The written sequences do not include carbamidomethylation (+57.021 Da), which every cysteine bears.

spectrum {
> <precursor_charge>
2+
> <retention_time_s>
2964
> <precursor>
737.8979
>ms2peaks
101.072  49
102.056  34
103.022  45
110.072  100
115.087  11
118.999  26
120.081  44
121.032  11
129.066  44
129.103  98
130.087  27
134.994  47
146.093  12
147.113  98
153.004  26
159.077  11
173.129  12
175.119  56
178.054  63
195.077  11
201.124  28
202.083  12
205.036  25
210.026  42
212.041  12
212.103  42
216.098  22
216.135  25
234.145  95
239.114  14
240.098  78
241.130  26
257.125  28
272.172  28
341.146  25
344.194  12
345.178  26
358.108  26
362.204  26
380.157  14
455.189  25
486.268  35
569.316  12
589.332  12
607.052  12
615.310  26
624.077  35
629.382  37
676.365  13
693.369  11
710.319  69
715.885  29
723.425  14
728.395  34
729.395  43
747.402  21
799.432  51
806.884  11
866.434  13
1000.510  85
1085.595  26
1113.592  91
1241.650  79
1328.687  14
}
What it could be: {"TRIDEIASNLQSK": 0.99}
Elemental formula: C61H107N19O23 | Error: +1.7 ppm | Backbone bonds with an ion: 9 of 12 | Protein's organism: Homo sapiens | Order not fixed by the main ion series: T1-D4
Fragment matches:
immonium Q 101.072
immonium E 102.056
y1-H2O 129.103
y1-NH3 130.087
y1 147.113
y2-H2O 216.135
y2 234.145
b2-NH3 241.130
y3-H2O 344.194
y3-NH3 345.178
y3 362.204
b4 486.268
y5 589.332
b5 615.310
y6 676.365
b6 728.395
y7 747.402
b7 799.432
b9 1000.510
a10 1085.595
b10 1113.592
b11 1241.650
b12 1328.687

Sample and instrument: Sample source (organism): Homo sapiens. Peptides were produced with trypsin as the protease. MS2 fragmentation method: HCD.